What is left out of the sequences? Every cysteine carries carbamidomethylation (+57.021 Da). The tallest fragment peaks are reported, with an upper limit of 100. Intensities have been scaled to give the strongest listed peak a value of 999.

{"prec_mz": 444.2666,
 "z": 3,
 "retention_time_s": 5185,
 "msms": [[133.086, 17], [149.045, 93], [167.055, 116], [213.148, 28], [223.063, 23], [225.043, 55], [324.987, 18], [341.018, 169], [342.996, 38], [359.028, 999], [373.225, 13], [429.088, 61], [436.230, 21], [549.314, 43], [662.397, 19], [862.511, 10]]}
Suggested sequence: AANVISLLLNFR, 90%
Mods: none
Error: +0.8 ppm
Cleavages seen: 4 of 11
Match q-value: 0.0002
From protein: carnitine O-palmitoyltransferase (whd, Q9V3K9)
Protein's organism: Drosophila melanogaster
Precursor neutral mass: 1329.778 Da
Order not shown by the fragments: A1-I5, S6-L7, N10-R12
Marked peaks: 436.230 is y3 +NFR, 549.314 is y4 +L, 662.397 is y5 +L, 862.511 is y7 +SL

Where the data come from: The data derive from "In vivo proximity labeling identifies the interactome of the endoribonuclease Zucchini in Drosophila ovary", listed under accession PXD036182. This sample is of Drosophila melanogaster origin. Sample details: material: ovary; extract: streptavidin-enriched biotinylated peptides. Peptides were generated by digestion with trypsin. The instrument in this experiment was Orbitrap Eclipse; ions were fragmented by HCD.